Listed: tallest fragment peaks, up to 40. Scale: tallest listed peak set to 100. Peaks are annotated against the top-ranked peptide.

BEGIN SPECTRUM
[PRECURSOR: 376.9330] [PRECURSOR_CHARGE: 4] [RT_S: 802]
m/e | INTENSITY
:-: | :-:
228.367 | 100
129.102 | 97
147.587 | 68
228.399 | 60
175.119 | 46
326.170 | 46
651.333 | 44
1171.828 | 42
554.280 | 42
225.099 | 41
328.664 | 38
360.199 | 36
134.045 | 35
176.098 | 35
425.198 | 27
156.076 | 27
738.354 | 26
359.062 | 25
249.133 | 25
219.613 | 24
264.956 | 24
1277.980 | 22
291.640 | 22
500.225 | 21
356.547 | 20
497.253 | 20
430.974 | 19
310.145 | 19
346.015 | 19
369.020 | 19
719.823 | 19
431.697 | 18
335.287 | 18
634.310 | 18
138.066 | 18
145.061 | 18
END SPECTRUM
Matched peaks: 175.119 (y1) | 360.199 (y3) | 497.253 (y4) | 249.133 (y4 2+) | 554.280 (y5) | 651.333 (y6) | 326.170 (y6 2+) | 147.587 (b2 2+) | 176.098 (b3 2+) | 219.613 (b4 2+) | 291.640 (b6 2+) | 634.310 (y6-NH3) | 425.198 (y8-NH3 2+)
Best match: RHGSGSGQSPGHGQR, confident
Monoisotopic mass: 1503.7039 Da
Error: -0.7 ppm
Share of listed intensity explained: 38%
Species: Homo sapiens
Measured neutral mass: 1503.703 Da

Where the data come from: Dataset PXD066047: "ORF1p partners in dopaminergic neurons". The study covers Homo sapiens and Mus musculus. Sample details: material: differentiated dopaminergic neurons. Proteins were digested with trypsin. MS2 spectra: HCD, acquired on Orbitrap Exploris 480.